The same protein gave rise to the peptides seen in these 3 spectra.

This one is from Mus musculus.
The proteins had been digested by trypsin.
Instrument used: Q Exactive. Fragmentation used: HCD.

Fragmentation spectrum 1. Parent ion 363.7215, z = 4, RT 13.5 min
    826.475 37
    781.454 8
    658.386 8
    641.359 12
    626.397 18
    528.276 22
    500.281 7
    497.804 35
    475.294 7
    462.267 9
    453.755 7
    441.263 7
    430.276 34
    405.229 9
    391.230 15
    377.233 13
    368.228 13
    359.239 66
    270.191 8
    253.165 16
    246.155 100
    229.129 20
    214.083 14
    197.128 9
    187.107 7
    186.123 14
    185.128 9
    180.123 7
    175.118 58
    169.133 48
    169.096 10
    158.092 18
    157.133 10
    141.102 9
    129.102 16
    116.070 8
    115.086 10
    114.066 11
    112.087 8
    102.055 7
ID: LREELK[Carbamidomethyl]PVALAR
How sure: 90%
Annotation:
    826.475 37 [b6]
    781.454 8 [unassigned]
    658.386 8 [unassigned]
    641.359 12 [b5]
    626.397 18 [y6]
    528.276 22 [b4]
    500.281 7 [a4]
    497.804 35 [unassigned]
    475.294 7 [unassigned]
    462.267 9 [b7²⁺]
    453.755 7 [b7-NH3²⁺]
    441.263 7 [unassigned]
    430.276 34 [y4]
    405.229 9 [b6-NH3²⁺]
    391.230 15 [unassigned]
    377.233 13 [unassigned]
    368.228 13 [unassigned]
    359.239 66 [y3]
    270.191 8 [b2]
    253.165 16 [b2-NH3]
    246.155 100 [y2]
    229.129 20 [y2-NH3]
    214.083 14 [unassigned]
    197.128 9 [internal PV]
    187.107 7 [unassigned]
    186.123 14 [unassigned]
    185.128 9 [internal AL]
    180.123 7 [y3²⁺]
    175.118 58 [y1]
    169.133 48 [internal PV-CO]
    169.096 10 [unassigned]
    158.092 18 [y1-NH3]
    157.133 10 [internal AL-CO]
    141.102 9 [unassigned]
    129.102 16 [unassigned]
    116.070 8 [unassigned]
    115.086 10 [unassigned]
    114.066 11 [unassigned]
    112.087 8 [imm(R-NH3)]
    102.055 7 [imm(E)]

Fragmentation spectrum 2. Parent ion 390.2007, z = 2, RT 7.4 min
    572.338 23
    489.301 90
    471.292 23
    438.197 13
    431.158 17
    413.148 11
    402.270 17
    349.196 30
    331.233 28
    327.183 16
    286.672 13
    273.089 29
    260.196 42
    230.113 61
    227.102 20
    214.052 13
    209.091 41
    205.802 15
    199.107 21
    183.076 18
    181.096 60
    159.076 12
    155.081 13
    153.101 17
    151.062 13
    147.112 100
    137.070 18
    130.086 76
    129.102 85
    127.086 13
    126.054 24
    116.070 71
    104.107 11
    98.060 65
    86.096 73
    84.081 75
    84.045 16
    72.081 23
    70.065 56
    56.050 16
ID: [Acetyl]-TM[Oxidation]SAALK
How sure: 90%
Annotation:
    572.338 23 [y6-CH4SO]
    489.301 90 [y5]
    471.292 23 [y5-H2O]
    438.197 13 [unassigned]
    431.158 17 [b4-H2O]
    413.148 11 [unassigned]
    402.270 17 [y4]
    349.196 30 [unassigned]
    331.233 28 [y3]
    327.183 16 [unassigned]
    286.672 13 [unassigned]
    273.089 29 [b2-H2O]
    260.196 42 [y2]
    230.113 61 [internal SAA]
    227.102 20 [b2-CH4SO]
    214.052 13 [unassigned]
    209.091 41 [unassigned]
    205.802 15 [unassigned]
    199.107 21 [unassigned]
    183.076 18 [unassigned]
    181.096 60 [unassigned]
    159.076 12 [internal SA]
    155.081 13 [unassigned]
    153.101 17 [unassigned]
    151.062 13 [unassigned]
    147.112 100 [y1]
    137.070 18 [unassigned]
    130.086 76 [y1-NH3]
    129.102 85 [y1-H2O]
    127.086 13 [unassigned]
    126.054 24 [unassigned]
    116.070 71 [a1]
    104.107 11 [unassigned]
    98.060 65 [unassigned]
    86.096 73 [imm(L/I)]
    84.081 75 [imm(K-NH3)]
    84.045 16 [unassigned]
    72.081 23 [unassigned]
    70.065 56 [unassigned]
    56.050 16 [unassigned]

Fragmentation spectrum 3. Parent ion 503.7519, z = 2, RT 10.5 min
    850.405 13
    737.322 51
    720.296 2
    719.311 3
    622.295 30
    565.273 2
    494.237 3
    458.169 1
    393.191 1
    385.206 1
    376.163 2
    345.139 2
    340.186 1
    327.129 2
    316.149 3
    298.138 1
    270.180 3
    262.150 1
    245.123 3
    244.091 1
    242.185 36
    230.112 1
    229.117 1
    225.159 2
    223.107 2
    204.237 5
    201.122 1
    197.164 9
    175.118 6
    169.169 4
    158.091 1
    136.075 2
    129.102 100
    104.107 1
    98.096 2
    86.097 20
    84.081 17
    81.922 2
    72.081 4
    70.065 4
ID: [Carbamidomethyl]-VIDGATMSR
How sure: 85%
Annotation:
    850.405 13 [y8]
    737.322 51 [y7]
    720.296 2 [y7-NH3]
    719.311 3 [y7-H2O]
    622.295 30 [y6]
    565.273 2 [y5]
    494.237 3 [y4]
    458.169 1 [unassigned]
    393.191 1 [y3]
    385.206 1 [b3]
    376.163 2 [y3-NH3]
    345.139 2 [internal DGAT]
    340.186 1 [unassigned]
    327.129 2 [unassigned]
    316.149 3 [unassigned]
    298.138 1 [unassigned]
    270.180 3 [b2]
    262.150 1 [y2]
    245.123 3 [y2-NH3]
    244.091 1 [internal DGA]
    242.185 36 [a2]
    230.112 1 [internal GAT]
    229.117 1 [internal ID]
    225.159 2 [unassigned]
    223.107 2 [unassigned]
    204.237 5 [unassigned]
    201.122 1 [internal ID-CO]
    197.164 9 [unassigned]
    175.118 6 [y1]
    169.169 4 [unassigned]
    158.091 1 [y1-NH3]
    136.075 2 [unassigned]
    129.102 100 [a1]
    104.107 1 [unassigned]
    98.096 2 [unassigned]
    86.097 20 [imm(L/I)]
    84.081 17 [unassigned]
    81.922 2 [unassigned]
    72.081 4 [imm(V)]
    70.065 4 [unassigned]

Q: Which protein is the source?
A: Lipoamide acyltransferase component of branched-chain alpha-keto acid dehydrogenase complex, mitochondrial (Dbt, P53395).

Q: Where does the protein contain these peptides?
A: TMSAALK (266-272), LREELKPVALAR (290-301), VIDGATMSR (454-462).

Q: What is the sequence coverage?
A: 28 of 482 residues; coverage 6%.